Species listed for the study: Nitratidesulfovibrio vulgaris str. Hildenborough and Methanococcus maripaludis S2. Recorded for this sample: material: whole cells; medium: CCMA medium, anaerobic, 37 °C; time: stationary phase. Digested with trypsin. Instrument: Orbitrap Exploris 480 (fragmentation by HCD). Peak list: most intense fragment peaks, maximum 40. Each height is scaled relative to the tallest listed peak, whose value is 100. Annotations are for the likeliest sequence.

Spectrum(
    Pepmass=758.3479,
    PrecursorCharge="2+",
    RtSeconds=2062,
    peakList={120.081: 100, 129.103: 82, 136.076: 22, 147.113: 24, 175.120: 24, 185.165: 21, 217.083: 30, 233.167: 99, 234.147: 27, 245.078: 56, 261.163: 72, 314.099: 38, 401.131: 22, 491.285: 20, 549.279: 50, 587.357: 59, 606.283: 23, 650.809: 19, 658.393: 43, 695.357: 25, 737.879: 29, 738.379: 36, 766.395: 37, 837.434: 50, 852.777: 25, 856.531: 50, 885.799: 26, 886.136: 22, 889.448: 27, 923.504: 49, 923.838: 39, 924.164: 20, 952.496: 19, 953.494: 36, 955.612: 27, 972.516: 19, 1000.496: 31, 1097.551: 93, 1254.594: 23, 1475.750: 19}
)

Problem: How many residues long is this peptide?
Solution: Its length is 14 residues.

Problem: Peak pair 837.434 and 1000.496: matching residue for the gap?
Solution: Delta = 163.062; match: tyrosine (Y) (residue mass 163.063).

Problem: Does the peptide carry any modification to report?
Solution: No modification to report.

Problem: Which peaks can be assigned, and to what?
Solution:
120.081 → immonium F
129.103 → y1-H2O
136.076 → immonium Y
147.113 → y1
217.083 → a2
245.078 → b2
314.099 → b3-H2O
401.131 → b4-H2O
549.279 → y10 2+
695.357 → y6
766.395 → y7
837.434 → y8
1000.496 → y9
1097.551 → y10
1254.594 → y12-NH3

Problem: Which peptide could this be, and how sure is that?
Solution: DESSPYAAMQAAFK 0.99

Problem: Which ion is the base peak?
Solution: The peak at m/z 120.081 is assigned to immonium F, which represents the immonium ion of phenylalanine.

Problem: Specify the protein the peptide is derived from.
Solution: Small ribosomal subunit protein uS11 (rps11, Q6LXM9, Methanococcus maripaludis), residues 44 to 57.